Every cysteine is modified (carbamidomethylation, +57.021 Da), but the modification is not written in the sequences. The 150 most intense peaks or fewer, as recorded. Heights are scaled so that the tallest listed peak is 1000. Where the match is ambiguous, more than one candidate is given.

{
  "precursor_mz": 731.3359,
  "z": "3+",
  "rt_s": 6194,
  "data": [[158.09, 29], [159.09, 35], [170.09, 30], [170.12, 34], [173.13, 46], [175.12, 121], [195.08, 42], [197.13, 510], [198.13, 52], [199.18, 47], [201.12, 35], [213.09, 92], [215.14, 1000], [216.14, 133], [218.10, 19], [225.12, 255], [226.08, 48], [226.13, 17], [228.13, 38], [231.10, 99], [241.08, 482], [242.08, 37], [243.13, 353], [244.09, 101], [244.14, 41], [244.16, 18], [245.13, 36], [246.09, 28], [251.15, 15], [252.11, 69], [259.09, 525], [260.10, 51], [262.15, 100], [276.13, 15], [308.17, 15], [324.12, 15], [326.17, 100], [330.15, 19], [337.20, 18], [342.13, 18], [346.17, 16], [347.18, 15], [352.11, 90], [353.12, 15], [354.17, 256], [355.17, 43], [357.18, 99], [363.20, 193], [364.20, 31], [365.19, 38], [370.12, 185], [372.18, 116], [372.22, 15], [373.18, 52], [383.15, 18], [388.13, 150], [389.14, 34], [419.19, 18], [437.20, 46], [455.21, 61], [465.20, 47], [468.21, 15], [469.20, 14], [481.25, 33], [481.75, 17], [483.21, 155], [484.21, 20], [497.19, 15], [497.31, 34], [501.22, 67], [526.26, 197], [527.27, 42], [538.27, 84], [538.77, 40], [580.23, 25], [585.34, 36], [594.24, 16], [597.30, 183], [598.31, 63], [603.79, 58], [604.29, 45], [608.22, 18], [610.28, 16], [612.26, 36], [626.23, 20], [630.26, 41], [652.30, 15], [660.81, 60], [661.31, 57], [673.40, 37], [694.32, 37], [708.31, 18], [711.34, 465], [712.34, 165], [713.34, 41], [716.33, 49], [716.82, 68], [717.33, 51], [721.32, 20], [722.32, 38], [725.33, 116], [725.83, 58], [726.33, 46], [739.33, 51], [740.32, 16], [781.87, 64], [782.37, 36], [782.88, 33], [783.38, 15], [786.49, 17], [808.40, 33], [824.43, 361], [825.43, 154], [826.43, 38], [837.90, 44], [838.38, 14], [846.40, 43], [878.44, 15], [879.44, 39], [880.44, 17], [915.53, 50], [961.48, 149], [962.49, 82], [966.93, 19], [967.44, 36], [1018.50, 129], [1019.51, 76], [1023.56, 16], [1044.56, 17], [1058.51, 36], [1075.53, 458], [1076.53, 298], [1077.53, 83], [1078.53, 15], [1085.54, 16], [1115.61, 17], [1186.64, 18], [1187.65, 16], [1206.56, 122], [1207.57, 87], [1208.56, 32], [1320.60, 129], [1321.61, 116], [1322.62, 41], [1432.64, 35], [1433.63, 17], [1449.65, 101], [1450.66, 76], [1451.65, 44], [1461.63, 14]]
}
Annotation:
y1	175.12
y2	262.15
y3	363.20
y4	526.26
y5	597.30
y6	711.34
y7	824.43
y8	961.48
y8^2	481.25
y9	1018.50
y10	1075.53
y10^2	538.27
y11	1206.56
y11^2	603.79
y12	1320.60
y12^2	660.81
y13	1449.65
y13^2	725.33
y14^2	781.87
y15^2	846.40
b2	243.13
b3	372.18
b4	501.22
b5	630.26
y1-NH3	158.09
y2-NH3	245.13
y3-NH3	346.17
y6-NH3	694.32
y10-NH3	1058.51
y12-NH3^2	652.30
y13-NH3	1432.64
y13-H2O^2	716.33
y13-NH3^2	716.82
y17-NH3^2	966.93
b2-H2O	225.12
b3-H2O	354.17
b4-H2O	483.21
b5-H2O	612.26
a2	215.14
NM-CO internal	218.10
EN-H2O internal	226.08
LN internal	228.13
EE-CO internal	231.10
EE-H2O internal	241.08
EN internal	244.09
NM internal	246.09
HL internal	251.15
GGH internal	252.11
EE internal	259.09
IEN internal	357.18
HLN internal	365.19
EEE-H2O internal	370.12
MGGH internal	383.15
EEE internal	388.13
a2 M+1	216.14
b2-H2O M+1	226.13
EE-H2O internal M+1	242.08
b2 M+1	244.14
EE internal M+1	260.10
b3-H2O M+1	355.17
y3 M+1	364.20
b3 M+1	373.18
EEE internal M+1	389.14
y8^2 M+1	481.75
b4-H2O M+1	484.21
y4 M+1	527.27
y10^2 M+1	538.77
y5 M+1	598.31
y11^2 M+1	604.29
y12^2 M+1	661.31
y6 M+1	712.34
y6 M+2	713.34
y13^2 M+1	725.83
y13^2 M+2	726.33
y14^2 M+1	782.37
y14^2 M+2	782.88
y14^2 M+3	783.38
y7 M+1	825.43
y7 M+2	826.43
y8 M+1	962.49
y17-NH3^2 M+1	967.44
y9 M+1	1019.51
y10 M+1	1076.53
y10 M+2	1077.53
y10 M+3	1078.53
y11 M+1	1207.57
y11 M+2	1208.56
y12 M+1	1321.61
y12 M+2	1322.62
y13 M+1	1450.66
y13 M+2	1451.65
Candidates:
1. ELEEEIENMGGHLNAYTSR - 99%
PTMs: none
Chemical formula: C91H142N26O35S
Precursor mass error: +0.3 ppm
Intensity explained: 82%
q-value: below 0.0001
Order not shown by the fragments: E1-L2

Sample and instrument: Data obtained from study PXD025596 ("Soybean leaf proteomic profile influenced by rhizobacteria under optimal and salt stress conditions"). The material is from Glycine max. The sample: material: leaf; setting: growth chamber, vermiculite; time: 28 days after planting. Digestion of the proteins employed trypsin. The mass spectrometer was Q Exactive HF.